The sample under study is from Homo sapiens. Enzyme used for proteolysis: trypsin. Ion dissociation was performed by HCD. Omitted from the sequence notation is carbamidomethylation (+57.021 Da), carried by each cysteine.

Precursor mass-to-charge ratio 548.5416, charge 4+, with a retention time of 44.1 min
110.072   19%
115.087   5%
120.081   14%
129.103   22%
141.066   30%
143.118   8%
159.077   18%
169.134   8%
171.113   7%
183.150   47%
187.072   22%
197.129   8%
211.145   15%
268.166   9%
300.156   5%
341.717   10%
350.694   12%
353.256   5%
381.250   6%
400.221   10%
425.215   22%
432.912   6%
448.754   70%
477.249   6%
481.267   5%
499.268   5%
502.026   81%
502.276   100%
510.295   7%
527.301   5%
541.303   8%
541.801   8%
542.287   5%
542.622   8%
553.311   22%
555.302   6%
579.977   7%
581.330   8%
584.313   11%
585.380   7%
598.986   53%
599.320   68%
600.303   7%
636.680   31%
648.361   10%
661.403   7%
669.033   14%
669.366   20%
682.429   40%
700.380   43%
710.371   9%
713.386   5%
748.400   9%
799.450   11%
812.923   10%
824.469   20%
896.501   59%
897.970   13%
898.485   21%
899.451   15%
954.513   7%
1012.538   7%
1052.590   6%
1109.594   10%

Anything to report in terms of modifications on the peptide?
No, there is none to report.

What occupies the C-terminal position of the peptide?
R (arginine).

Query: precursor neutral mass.
2190.137 Da, where the mass equals 4 times (m/z − 1.00728).

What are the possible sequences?
ADPLGLEAEKDGVPVFKYSR [99%]

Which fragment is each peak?
y3 +YSR (425.215), y4 +K (553.311), y5 +F (700.380), y5++ (350.694), y6 +V (799.450), y7 +P (896.501), y7++ (448.754), y9 +GV (1052.590), y10++ +D (584.313), y11++ +K (648.361), y13++ +AE (748.400), y13+++ (499.268), y14++ +E (812.923), y14+++ (542.287), y15+++ +L (579.977), y16++ +G (897.970), y16+++ (598.986), y17++ +L (954.513), y17+++ (636.680), y18+++ +P (669.033), y18++++ (502.026), b2 +AD (187.072), a2 (159.077), int LG-CO (143.118), int VP-CO (169.134), int LG (171.113), int PL-CO (183.150), int VP (197.129), int PL (211.145), int PLG (268.166), int GLE (300.156), int PLGL (381.250), int KDGV (400.221), int PLGLE (510.295), int PLGLEA (581.330), imm(F) (120.081), y18++++ 13C (502.276), y14+++ 13C (542.622), y16+++ 13C (599.320), y18+++ 13C (669.366)